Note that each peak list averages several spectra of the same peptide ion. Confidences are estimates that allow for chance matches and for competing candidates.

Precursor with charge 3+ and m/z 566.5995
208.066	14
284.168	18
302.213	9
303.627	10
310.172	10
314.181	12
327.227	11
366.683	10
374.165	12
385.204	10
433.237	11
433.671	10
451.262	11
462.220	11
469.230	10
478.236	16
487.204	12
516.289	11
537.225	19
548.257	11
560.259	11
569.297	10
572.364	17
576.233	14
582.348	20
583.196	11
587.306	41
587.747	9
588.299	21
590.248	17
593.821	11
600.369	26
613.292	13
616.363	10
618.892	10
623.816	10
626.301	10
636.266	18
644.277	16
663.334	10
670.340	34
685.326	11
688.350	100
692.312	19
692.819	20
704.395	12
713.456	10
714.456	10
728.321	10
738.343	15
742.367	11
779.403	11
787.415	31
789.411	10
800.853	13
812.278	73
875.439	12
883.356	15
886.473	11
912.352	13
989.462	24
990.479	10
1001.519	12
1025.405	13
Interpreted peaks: y2 = 284.168 | y5 = 587.306 | y6 = 688.350 | y7 = 787.415 | y8 = 886.473 | y9 = 1001.519 | y13^2 = 800.853 | b3 = 374.165 | b4 = 537.225 | b6 = 812.278 | y4-NH3 = 469.230 | y5-H2O = 569.297 | y6-H2O = 670.340 | y7-H2O^2 = 385.204 | y5 iso1 = 588.299
Likeliest peptide: PFEYC(cam)DVVTTTTHK (0.99)
PTMs: carbamidomethylation on C5
Order not shown by the fragments: F2-E3, H13-K14

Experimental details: Organism(s): Zea mays. MS/MS fragmentation: CID.